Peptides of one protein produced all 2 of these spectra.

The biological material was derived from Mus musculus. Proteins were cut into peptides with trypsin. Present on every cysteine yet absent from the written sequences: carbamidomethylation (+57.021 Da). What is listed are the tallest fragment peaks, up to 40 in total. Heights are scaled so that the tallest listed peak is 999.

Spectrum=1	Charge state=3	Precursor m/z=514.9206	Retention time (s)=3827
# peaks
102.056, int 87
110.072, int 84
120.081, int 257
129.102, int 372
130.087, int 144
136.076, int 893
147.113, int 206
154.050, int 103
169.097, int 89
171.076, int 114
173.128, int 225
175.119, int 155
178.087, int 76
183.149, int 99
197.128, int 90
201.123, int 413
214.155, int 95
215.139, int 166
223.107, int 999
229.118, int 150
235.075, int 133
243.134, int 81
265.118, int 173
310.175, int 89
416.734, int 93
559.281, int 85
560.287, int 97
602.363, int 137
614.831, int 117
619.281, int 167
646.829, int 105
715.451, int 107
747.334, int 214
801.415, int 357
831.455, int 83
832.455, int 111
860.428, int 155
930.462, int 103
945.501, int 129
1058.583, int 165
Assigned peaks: 147.113 y1, 602.363 y5, 715.451 y6, 945.501 y8, 1058.583 y9, 646.829 y11^2, 129.102 y1-18, 130.087 y1-17, 614.831 y11-64^2, 223.107 a2, 136.076 imm Y
Sequence: SYSM[Oxidation]LDDLNNVKK
Est. probability: 99%
Other candidates: n/a

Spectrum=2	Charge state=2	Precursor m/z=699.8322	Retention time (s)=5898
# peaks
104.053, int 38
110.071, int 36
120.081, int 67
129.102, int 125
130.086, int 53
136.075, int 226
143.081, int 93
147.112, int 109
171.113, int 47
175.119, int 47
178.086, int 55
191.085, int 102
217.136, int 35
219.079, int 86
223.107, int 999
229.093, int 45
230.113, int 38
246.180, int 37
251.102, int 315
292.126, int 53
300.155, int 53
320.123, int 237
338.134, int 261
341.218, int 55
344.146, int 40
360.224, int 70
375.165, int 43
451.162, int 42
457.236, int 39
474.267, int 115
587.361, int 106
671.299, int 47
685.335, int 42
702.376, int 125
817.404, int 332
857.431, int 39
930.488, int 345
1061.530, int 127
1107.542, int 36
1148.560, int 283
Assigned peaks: 147.112 y1, 246.180 y2, 360.224 y3, 474.267 y4, 702.376 y6, 817.404 y7, 930.488 y8, 1061.530 y9, 1148.560 y10, 251.102 b2, 338.134 b3, 129.102 y1-18, 130.086 y1-17, 457.236 y4-17, 320.123 b3-18, 451.162 b4-18, 223.107 a2, 191.085 SM-28 internal, 219.079 SM internal, 229.093 NN internal, 344.146 LDD internal, 104.053 imm M, 136.075 imm Y
Sequence: SYSMLDDLNNVK
Est. probability: 99%
Other candidates: n/a

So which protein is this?
Integrin beta-2 (Itgb2, P11835).

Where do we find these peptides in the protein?
SYSMLDDLNNVK (137-148), SYSMLDDLNNVKK (137-149).

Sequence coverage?
covered=13; length=771 residues; coverage=2%